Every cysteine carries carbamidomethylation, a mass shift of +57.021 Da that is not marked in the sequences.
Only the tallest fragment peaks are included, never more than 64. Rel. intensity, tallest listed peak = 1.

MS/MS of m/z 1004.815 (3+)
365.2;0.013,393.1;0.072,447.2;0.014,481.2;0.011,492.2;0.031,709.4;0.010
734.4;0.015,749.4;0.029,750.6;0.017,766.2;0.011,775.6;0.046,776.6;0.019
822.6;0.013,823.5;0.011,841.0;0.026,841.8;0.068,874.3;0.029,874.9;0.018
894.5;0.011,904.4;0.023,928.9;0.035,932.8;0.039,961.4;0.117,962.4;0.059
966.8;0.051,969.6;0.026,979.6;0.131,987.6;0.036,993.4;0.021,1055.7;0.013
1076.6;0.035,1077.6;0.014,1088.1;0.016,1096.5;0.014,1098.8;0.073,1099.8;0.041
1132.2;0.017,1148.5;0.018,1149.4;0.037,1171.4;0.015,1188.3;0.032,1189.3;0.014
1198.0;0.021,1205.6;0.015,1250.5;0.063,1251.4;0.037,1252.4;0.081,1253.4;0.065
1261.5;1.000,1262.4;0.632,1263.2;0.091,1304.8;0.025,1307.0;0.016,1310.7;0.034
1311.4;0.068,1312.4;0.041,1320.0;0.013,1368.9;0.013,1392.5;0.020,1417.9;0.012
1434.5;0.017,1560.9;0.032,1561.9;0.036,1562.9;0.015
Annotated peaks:
- 749.4: y6
- 961.4: y8
- 1076.6: y9
- 1304.8: y11
- 1098.8: y19(2+)
- 1261.5: y22(2+)
- 1310.7: y23(2+)
- 874.3: y23(3+)
- 393.1: b3
- 492.2: b4
- 904.4: b8
- 1311.4: b23(2+)
- 1252.4: y22-H2O(2+)
- 750.6: y6 isotope
- 962.4: y8 isotope
- 1077.6: y9 isotope
Suggested sequence: DNYVPEVSALDQEIIEVDPDTKEMLK plus a sodium ion in place of a proton (+21.982 Da), site not determined (0.90)
Neutral mass: 3011.423 Da

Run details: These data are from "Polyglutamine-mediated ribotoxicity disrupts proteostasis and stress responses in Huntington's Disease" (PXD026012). The study covers Homo sapiens and Mus musculus. Protease for the digest: trypsin. Fragments were measured at unit resolution, so match them within 0.5 m/z.